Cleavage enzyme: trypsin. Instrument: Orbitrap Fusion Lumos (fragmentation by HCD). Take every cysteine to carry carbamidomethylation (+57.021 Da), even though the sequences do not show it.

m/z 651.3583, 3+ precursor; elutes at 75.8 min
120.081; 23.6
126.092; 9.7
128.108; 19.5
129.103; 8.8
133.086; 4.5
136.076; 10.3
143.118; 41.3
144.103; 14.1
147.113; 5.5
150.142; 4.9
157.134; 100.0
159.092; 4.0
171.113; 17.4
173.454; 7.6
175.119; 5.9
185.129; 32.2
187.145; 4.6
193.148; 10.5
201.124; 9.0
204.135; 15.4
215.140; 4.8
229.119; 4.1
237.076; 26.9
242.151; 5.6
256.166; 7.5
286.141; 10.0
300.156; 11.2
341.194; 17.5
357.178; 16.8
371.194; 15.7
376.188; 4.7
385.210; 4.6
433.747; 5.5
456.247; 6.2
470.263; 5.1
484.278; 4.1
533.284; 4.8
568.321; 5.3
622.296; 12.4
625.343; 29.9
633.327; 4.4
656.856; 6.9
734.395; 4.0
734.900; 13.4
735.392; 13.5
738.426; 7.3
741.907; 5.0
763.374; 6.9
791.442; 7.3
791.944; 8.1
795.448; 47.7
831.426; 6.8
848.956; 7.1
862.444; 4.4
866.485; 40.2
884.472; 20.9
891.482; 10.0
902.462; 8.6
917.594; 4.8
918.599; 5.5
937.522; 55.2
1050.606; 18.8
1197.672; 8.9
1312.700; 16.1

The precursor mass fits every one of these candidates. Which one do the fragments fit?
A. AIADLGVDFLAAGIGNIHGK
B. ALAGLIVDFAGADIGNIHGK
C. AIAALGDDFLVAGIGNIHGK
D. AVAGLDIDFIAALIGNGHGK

Option A.

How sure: firm, 99%
Assignments: 147.113 y1; 204.135 y2; 341.194 y3; 568.321 y5; 625.343 y6; 738.426 y7; 795.448 y8; 866.485 y9; 433.747 y9++; 937.522 y10; 1050.606 y11; 1197.672 y12; 1312.700 y13; 656.856 y13++; 734.900 y15++; 791.442 y16++; 848.956 y17++; 884.472 y18++; 185.129 b2; 256.166 b3; 371.194 b4; 484.278 b5; 902.462 b9; 129.103 y1-H2O; 157.134 a2; 143.118 int. LG-CO; 171.113 int. LG; 201.124 int. DL-CO; 229.119 int. DL; 242.151 int. AGI; 286.141 int. DLG; 300.156 int. IAD; 357.178 int. ADLG; 376.188 int. DFL; 385.210 int. DLGV; 120.081 immonium F; 791.944 y16++ isotope